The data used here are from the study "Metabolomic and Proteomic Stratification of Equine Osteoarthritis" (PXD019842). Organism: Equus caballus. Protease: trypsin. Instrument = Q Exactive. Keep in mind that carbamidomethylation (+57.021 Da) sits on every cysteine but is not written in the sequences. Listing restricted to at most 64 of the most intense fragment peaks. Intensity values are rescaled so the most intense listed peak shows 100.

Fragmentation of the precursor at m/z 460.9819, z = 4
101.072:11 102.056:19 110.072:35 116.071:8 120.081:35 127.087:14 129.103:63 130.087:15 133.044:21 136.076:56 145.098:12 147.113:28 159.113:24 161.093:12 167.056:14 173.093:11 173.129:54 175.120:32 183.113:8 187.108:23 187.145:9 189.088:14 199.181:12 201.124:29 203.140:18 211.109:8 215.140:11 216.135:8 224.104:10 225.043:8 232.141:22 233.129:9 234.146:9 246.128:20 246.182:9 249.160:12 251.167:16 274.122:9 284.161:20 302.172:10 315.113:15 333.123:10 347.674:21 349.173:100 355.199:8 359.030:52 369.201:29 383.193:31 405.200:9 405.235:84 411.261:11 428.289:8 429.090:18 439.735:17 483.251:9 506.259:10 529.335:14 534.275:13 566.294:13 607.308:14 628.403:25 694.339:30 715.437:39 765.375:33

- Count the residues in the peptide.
  A total of 17 residues.

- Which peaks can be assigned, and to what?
  175.12 y(1)+
232.14 y(2)+
369.20 y(3)+
506.26 y(4)+
607.31 y(5)+
694.34 y(6)+
347.67 y(6)++
765.38 y(7)+
383.19 y(7)++
439.74 y(8)++
483.25 y(9)++
173.09 b(2)+
333.12 b(3)+
315.11 b(3)-H2O+
145.10 a(2)+
284.16 int. TVT-H2O
302.17 int. TVT
102.06 imm E
110.07 imm H
133.04 imm C(cam)

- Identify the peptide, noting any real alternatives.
  #1 ATCIETVTSLASTHHGR: almost certain

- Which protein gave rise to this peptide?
  26S proteasome non-ATPase regulatory subunit 5 (PSMD5, F7BBH3), residues 226 to 242; number of other genes with the same peptide: 1.

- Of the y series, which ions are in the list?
  y1, y2, y3, y4, y5, y6, y7, y8 and y9.